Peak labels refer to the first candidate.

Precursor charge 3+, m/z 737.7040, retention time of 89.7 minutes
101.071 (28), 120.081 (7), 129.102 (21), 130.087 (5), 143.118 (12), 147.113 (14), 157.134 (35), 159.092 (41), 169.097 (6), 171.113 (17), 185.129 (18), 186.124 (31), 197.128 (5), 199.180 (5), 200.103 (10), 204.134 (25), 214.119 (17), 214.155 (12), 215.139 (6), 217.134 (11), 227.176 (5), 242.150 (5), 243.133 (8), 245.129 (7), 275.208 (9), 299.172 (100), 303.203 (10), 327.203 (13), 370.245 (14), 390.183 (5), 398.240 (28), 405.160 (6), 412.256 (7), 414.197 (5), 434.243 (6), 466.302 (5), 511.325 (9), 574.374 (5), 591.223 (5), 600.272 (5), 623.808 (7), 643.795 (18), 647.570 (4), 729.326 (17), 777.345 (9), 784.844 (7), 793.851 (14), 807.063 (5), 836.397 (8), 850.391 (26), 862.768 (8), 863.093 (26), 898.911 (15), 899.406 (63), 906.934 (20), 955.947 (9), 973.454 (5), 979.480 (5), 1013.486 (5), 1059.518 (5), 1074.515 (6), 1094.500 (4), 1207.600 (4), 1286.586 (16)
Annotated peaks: y1 at 147.113, y2 at 204.134, y3 at 303.203, y4 at 434.243, y7 at 836.397, y8 at 973.454, y9 at 1074.515, y11 at 1286.586, y11^2 at 643.795, y13^2 at 729.326, y14^2 at 793.851, y15^2 at 850.391, y16^2 at 906.934, y18^2 at 1013.486, b2 at 185.129, b3 at 299.172, b4 at 398.240, b5 at 511.325, y1-H2O at 129.102, y1-NH3 at 130.087, y2-H2O at 186.124, y14-H2O^2 at 784.844, a2 at 157.134, a4 at 370.245, int(LL-CO) at 199.180, int(NV) at 214.119, int(LE-CO) at 215.139, int(LL) at 227.176, int(LE) at 243.133, int(INV) at 327.203, int(LEGN) at 414.197, imm. W at 159.092
Match: AINVLLEGNPDTHSWEMVGK as its M+1 isotope - 0.90
Bonds covered: 14 of 19; Neutral mass: 2210.090 Da (M+1 peak); Order not shown by the fragments: A1-I2, G8-N9, P10-D11, S14-E16

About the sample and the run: Species sampled: Mus musculus. Sample details: genotype: wild type; health: healthy. The digestion used trypsin. Instrument: Q Exactive HF-X, HCD.